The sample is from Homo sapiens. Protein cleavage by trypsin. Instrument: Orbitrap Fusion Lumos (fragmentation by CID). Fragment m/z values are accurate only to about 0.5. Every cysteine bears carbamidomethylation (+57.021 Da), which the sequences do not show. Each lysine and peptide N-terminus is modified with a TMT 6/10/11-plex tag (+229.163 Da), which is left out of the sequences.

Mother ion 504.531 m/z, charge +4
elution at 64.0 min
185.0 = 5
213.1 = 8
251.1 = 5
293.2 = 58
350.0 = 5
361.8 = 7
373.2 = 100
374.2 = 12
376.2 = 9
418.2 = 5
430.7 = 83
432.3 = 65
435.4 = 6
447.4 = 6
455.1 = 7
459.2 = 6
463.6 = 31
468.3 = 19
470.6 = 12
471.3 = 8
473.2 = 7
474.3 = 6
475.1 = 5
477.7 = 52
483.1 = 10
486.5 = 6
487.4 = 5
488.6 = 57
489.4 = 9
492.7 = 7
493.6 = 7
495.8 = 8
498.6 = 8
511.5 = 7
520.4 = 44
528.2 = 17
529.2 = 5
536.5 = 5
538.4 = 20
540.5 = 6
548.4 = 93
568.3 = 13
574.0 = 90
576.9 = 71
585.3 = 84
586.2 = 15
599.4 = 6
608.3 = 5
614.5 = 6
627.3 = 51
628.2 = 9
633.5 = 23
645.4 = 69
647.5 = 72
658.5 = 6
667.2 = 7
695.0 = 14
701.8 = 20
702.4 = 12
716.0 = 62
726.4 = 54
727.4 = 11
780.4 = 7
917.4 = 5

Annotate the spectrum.
m/z 373.2: y(3)
m/z 548.4: b(14)^3 or y(15)^3
m/z 574.0: b(10)^2
m/z 585.3: y(5)
m/z 430.7: y(11)^3
m/z 647.5: b(11)^2
m/z 576.9: y(10)^2
m/z 645.4: y(11)^2
m/z 432.3: b(7)^2
m/z 716.0: b(12)^2
m/z 293.2: y(5)^2
m/z 488.6: b(8)^2
m/z 726.4: b(6)
m/z 477.7: b(12)^3
m/z 627.3: b(5)
m/z 520.4: y(9)^2
m/z 463.6: y(12)^3
m/z 538.4: b(9)^2
m/z 528.2: b(4)
m/z 586.2: y(5)+i
m/z 695.0: y(12)^2
m/z 470.6: y(8)^2
m/z 727.4: b(6)+i
m/z 628.2: b(5)+i
m/z 471.3: b(3)
m/z 361.8: y(6)^2
m/z 435.4: y(7)^2
m/z 599.4: a(5)
m/z 529.2: b(4)+i

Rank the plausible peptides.
GSPGVVHLVAFHPDPTR
Conf.: 99%
Runners-up: none close

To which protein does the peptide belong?
Transducin beta-like protein 3 (TBL3, Q12788), residues 149 to 165.